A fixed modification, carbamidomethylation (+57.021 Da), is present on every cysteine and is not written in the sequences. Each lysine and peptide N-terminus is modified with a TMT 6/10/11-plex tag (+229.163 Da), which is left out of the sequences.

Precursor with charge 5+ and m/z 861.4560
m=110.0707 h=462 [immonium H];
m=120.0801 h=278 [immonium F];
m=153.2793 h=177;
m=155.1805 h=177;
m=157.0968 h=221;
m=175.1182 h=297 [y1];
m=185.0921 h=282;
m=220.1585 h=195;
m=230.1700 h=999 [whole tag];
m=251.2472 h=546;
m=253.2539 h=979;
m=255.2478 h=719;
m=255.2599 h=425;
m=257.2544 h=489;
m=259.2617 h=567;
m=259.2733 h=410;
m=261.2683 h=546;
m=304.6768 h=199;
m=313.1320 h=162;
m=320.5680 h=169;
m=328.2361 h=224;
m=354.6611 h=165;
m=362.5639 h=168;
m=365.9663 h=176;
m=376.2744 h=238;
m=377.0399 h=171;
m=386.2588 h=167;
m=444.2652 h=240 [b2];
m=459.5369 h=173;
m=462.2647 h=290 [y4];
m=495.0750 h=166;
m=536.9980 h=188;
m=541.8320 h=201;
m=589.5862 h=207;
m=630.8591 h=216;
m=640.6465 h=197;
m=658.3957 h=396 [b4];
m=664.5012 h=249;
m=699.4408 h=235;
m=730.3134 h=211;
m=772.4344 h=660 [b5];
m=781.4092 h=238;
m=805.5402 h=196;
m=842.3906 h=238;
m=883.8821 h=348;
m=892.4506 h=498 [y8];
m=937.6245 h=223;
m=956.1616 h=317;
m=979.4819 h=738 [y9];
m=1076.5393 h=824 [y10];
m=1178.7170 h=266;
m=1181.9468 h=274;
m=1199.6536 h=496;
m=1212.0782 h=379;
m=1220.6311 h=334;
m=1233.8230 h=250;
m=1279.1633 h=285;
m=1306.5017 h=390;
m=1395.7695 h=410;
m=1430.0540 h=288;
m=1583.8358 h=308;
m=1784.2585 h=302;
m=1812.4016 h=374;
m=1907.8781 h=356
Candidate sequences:
  VDTINHPKPDFGDISKLDFGDIDPSGEMIVSTR	0.90
PTMs: only the fixed ones
Intensity explained: 26%
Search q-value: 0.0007
Protein: Arginine kinase (MGAL_10B039074, A0A8B6G3L2)

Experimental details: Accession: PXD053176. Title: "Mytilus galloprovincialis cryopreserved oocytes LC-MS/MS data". Organism(s): Mytilus galloprovincialis. Sample details: material: oocytes; multiplexed conditions: seawater control, DMSO 1.5 M, ethylene glycol 1.5 M, each cryoprotectant with flash freezing or monitored slow freezing; fraction: 5. The proteins had been digested by trypsin. Instrument: LTQ Orbitrap Elite.